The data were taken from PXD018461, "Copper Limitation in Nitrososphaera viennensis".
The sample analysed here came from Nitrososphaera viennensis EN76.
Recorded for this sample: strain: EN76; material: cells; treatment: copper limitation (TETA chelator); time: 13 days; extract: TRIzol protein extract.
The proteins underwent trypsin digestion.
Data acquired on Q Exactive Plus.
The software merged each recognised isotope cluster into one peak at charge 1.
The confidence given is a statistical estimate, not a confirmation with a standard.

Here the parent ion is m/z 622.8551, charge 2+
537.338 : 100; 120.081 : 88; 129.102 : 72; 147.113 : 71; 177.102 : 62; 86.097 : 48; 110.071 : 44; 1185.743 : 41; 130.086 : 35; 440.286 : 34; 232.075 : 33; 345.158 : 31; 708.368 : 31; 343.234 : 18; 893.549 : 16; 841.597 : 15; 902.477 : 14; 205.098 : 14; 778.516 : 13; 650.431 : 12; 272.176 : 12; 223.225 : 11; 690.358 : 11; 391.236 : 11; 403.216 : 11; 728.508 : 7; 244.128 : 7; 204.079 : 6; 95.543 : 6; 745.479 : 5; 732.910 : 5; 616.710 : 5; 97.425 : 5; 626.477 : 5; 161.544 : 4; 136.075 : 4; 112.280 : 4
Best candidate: GFFDKLPPPVK - very strong
PTMs: none; Calculated monoisotopic mass: 1243.6965 Da; Precursor error: -0.7 ppm; Matched intensity: 73%; Backbone bonds with an ion: 8 of 10; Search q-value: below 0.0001; Order taken from the database: G1-F2, P9-V10
Marked peaks: 86.097 imm(L/I), 120.081 imm(F), 129.102 y1-H2O, 130.086 y1-NH3, 147.113 y1, 177.102 a2, 205.098 b2, 244.128 int DK, 343.234 y3, 391.236 int PPPV, 403.216 b7++, 440.286 y4, 537.338 y5, 650.431 y6, 690.358 b6-H2O, 708.368 b6, 778.516 y7, 893.549 y8, 902.477 b8